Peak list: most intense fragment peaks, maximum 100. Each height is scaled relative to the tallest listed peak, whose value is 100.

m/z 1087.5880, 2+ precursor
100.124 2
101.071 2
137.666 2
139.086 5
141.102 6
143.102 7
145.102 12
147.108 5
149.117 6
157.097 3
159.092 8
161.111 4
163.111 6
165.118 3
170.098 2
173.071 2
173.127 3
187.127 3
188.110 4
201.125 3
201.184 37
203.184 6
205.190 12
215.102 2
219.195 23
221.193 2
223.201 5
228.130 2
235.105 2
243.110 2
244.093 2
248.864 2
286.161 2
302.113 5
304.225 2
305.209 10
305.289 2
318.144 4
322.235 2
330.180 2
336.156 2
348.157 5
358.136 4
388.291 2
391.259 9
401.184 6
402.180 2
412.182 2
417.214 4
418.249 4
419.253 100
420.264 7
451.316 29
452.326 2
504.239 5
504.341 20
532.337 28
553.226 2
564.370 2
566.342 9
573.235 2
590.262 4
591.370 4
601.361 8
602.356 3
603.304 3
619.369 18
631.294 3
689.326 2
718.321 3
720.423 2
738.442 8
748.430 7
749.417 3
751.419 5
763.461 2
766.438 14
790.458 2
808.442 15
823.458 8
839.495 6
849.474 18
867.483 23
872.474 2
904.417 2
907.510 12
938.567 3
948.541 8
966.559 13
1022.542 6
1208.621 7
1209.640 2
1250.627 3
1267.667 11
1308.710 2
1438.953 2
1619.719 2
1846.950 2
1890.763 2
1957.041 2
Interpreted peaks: y1 +K[iTRAQ8plex] = 451.32 | y2 +D = 566.34 | y4 +GQ = 751.42 | y5 +G = 808.44 | y6 +V = 907.51 | y7 +D = 1022.54 | y8 +W = 1208.62 | b1 +[iTRAQ8plex]-N = 419.25 | b2 +I = 532.34 | b3 +S = 619.37 | b4 +F = 766.44 | b5 +T = 867.48 | b6 +V = 966.56 | b8 +WD = 1267.67 | b3-H2O = 601.36 | b4-H2O = 748.43 | b4-NH3 = 749.42 | b5-H2O = 849.47 | b6-H2O = 948.54 | b8-NH3 = 1250.63 | a1 = 391.26 | a2 = 504.34 | a3 = 591.37 | a4 = 738.44 | internal VG = 157.10 | internal DV = 215.10 | internal SF = 235.11 | internal GGQ = 243.11 | internal QD = 244.09 | internal WD = 302.11 | internal SFT-H2O = 318.14 | internal SFT = 336.16 | internal GGQD = 358.14 | Q immonium = 101.07 | W immonium = 159.09 | cleaved tag = 305.21
Match: [iTRAQ8plex]-NISFTVWDVGGQDK[iTRAQ8plex] (0.99)
Formula: C84[13C]14H152N24[15N]2O29 | Mass error: -0.7 ppm | Cleavages seen: 12 of 13 | Protein's organism: Phaeodactylum tricornutum | Precursor neutral mass: 2173.161 Da | Stretches of unproven order: G11-Q12

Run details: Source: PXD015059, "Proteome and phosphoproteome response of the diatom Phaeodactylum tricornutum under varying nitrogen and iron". Biological source: Phaeodactylum tricornutum. Experimental condition: material: cells. Proteins were digested with trypsin. The mass spectrometer was LTQ Orbitrap Velos.